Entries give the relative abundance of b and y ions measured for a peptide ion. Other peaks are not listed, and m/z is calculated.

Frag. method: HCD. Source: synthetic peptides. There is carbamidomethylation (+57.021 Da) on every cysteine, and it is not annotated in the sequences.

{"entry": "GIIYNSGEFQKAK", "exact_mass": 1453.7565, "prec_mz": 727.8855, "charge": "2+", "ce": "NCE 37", "masses": [171.113, 1008.511, 284.197, 894.468, 1171.574, 346.245, 621.372, 807.436, 218.150, 474.303, 147.113, 404.222, 586.291, 1284.658, 750.414, 504.759, 447.738, 642.833, 834.399, 447.260], "heights": [100, 79, 73, 69, 58, 54, 46, 41, 32, 25, 23, 14, 14, 12, 10, 9, 7, 2, 2, 1], "annotation": ["b(2)", "y(9)", "b(3)", "y(8)", "y(10)", "y(3)", "y(5)", "y(7)", "y(2)", "y(4)", "y(1)", "y(7)++", "y(10)++", "y(11)", "y(6)", "y(9)++", "y(8)++", "y(11)++", "b(8)", "b(4)"]}

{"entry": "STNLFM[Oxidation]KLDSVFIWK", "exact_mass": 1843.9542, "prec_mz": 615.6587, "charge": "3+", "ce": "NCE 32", "masses": [333.192, 715.381, 189.087, 894.472, 828.945, 593.345, 779.445, 303.130, 147.113, 771.923, 1007.556, 641.847, 446.276, 1135.651, 568.329, 416.214, 692.413, 838.413, 879.468, 563.282, 710.318, 951.497, 1282.686, 577.282, 533.766, 1429.755, 1153.556, 1066.524, 476.252, 419.710, 346.710], "heights": [100, 72, 58, 55, 54, 50, 38, 33, 33, 31, 30, 28, 24, 22, 14, 14, 11, 7, 6, 6, 6, 4, 4, 4, 4, 3, 3, 3, 2, 2, 2], "annotation": ["y(2)", "y(11)++", "b(2)", "y(7)", "y(13)++", "y(4)", "y(6)", "b(3)", "y(1)", "y(12)++", "y(8)", "y(10)++", "y(3)", "y(9)", "y(9)++", "b(4)", "y(5)", "b(7)", "y(14)++", "b(5)", "b(6)", "b(8)", "y(10)", "b(10)++", "b(9)++", "y(11)", "b(10)", "b(9)", "b(8)++", "b(7)++", "y(5)++"]}

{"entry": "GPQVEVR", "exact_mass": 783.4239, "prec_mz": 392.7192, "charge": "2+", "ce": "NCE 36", "masses": [274.187, 502.298, 175.119, 630.357, 155.081, 403.230, 283.140, 364.208], "heights": [100, 64, 62, 61, 43, 31, 7, 2], "annotation": ["y(2)", "y(4)", "y(1)", "y(5)", "b(2)", "y(3)", "b(3)", "y(6)++"]}

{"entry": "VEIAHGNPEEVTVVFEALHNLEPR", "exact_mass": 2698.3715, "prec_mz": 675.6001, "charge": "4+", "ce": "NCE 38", "masses": [272.172, 721.363, 765.400, 175.119, 229.118, 613.320, 1076.501, 628.341, 1225.632, 383.204, 1078.564, 949.521, 947.458, 878.484, 941.489, 662.854, 1324.701, 342.202, 401.214, 712.388, 361.185, 409.711, 607.320], "heights": [100, 90, 71, 58, 48, 43, 41, 39, 34, 33, 31, 31, 22, 22, 21, 21, 18, 17, 16, 16, 14, 13, 12], "annotation": ["y(2)", "b(7)", "y(6)", "y(1)", "b(2)", "y(10)++", "b(10)", "y(5)", "y(10)", "y(6)++", "y(9)", "y(8)", "b(9)", "y(7)", "y(16)++", "y(11)++", "y(11)", "b(3)", "y(3)", "y(12)++", "b(7)++", "b(8)++", "b(6)"]}

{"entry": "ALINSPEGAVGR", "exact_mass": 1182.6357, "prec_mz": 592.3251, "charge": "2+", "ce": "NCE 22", "masses": [685.363, 500.265, 886.438, 185.128, 772.395, 298.213, 499.287, 999.522, 232.140, 412.255, 331.209, 459.267, 556.807, 443.723, 343.185, 386.701, 952.510, 588.310, 853.441, 175.119, 402.246, 725.383, 782.404, 1009.531, 596.340], "heights": [100, 90, 80, 54, 44, 40, 39, 20, 19, 18, 9, 9, 7, 7, 5, 5, 5, 4, 3, 2, 2, 2, 1, 1, 1], "annotation": ["y(7)", "y(10)++", "y(9)", "b(2)", "y(8)", "b(3)", "b(5)", "y(10)", "y(2)", "b(4)", "y(3)", "y(5)", "y(11)++", "y(9)++", "y(7)++", "y(8)++", "b(10)", "y(6)", "b(9)", "y(1)", "y(4)", "b(7)", "b(8)", "b(11)", "b(6)"]}

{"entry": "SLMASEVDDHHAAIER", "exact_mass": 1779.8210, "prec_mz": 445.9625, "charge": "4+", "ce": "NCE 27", "masses": [689.821, 619.276, 536.244, 725.339, 581.784, 532.249, 201.123, 646.305, 417.222, 559.320, 175.119, 696.379, 474.736, 460.216, 488.283, 527.576, 483.895, 348.693, 388.191, 332.164, 355.169, 1063.492, 833.438, 304.162, 948.465, 490.233, 790.860, 431.206, 1162.560], "heights": [100, 75, 66, 63, 42, 41, 27, 24, 22, 19, 16, 16, 12, 12, 10, 10, 8, 7, 4, 4, 3, 3, 3, 3, 2, 2, 2, 1, 1], "annotation": ["y(12)++", "b(6)", "b(15)+++", "y(13)++", "y(10)++", "y(9)++", "b(2)", "y(11)++", "y(7)++", "y(5)", "y(1)", "y(6)", "y(8)++", "y(12)+++", "y(4)", "y(14)+++", "y(13)+++", "y(6)++", "y(10)+++", "b(3)", "y(9)+++", "y(9)", "y(7)", "y(2)", "y(8)", "b(5)", "y(14)++", "y(11)+++", "y(10)"]}

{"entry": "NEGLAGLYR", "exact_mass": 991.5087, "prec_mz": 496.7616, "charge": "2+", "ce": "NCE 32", "masses": [749.430, 579.325, 508.288, 244.093, 301.114, 692.409, 175.119, 338.182, 878.473, 451.266, 414.198, 485.235, 290.166, 346.708], "heights": [100, 77, 49, 47, 28, 17, 9, 7, 5, 4, 3, 1, 1, 1], "annotation": ["y(7)", "y(5)", "y(4)", "b(2)", "b(3)", "y(6)", "y(1)", "y(2)", "y(8)", "y(3)", "b(4)", "b(5)", "y(5)++", "y(6)++"]}

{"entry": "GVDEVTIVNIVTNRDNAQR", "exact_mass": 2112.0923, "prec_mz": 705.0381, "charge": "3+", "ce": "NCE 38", "masses": [807.440, 175.119, 700.374, 856.974, 157.097, 488.258, 756.916, 921.495, 979.008, 272.124, 650.839, 537.276, 401.167, 603.284, 374.215], "heights": [100, 49, 44, 41, 28, 28, 27, 23, 22, 21, 11, 9, 9, 8, 6], "annotation": ["y(14)++", "y(1)", "y(12)++", "y(15)++", "b(2)", "y(4)", "y(13)++", "y(16)++", "y(17)++", "b(3)", "y(11)++", "y(9)++", "b(4)", "y(5)", "y(3)"]}

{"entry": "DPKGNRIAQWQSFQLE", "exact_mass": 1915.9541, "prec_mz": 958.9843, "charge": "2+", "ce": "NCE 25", "masses": [901.471, 885.458, 828.916, 1294.665, 852.944, 764.886, 937.441, 1166.607, 389.203, 980.527, 751.362, 148.060, 852.469, 647.836, 536.271, 691.352], "heights": [100, 16, 15, 5, 5, 5, 4, 3, 3, 3, 3, 3, 2, 2, 2, 2], "annotation": ["y(15)++", "b(15)++", "b(14)++", "b(11)", "y(14)++", "b(13)++", "y(7)", "b(10)", "y(3)", "b(9)", "y(6)", "y(1)", "b(8)", "b(11)++", "y(4)", "b(12)++"]}

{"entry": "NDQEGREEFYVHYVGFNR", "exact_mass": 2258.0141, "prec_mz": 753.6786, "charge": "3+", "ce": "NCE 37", "masses": [755.383, 592.320, 892.442, 175.119, 493.252, 446.725, 1105.454, 958.386, 1367.586, 1268.518, 991.511, 230.077, 479.697, 553.231, 700.301, 358.136], "heights": [100, 57, 46, 38, 32, 24, 23, 22, 21, 16, 15, 13, 13, 11, 8, 6], "annotation": ["y(6)", "y(5)", "y(7)", "y(1)", "y(4)", "y(7)++", "b(9)", "b(8)", "b(11)", "b(10)", "y(8)", "b(2)", "b(8)++", "b(9)++", "b(6)", "b(3)"]}

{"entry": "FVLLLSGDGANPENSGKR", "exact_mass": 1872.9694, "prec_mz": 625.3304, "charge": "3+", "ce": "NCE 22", "masses": [814.424, 644.797, 701.339, 757.882, 247.144, 175.119, 787.406, 360.228, 601.281, 473.312, 586.396, 863.958, 515.257], "heights": [100, 91, 90, 62, 42, 39, 39, 35, 32, 22, 19, 7, 6], "annotation": ["y(16)++", "y(13)++", "y(14)++", "y(15)++", "b(2)", "y(1)", "y(7)", "b(3)", "y(12)++", "b(4)", "b(5)", "y(17)++", "y(10)++"]}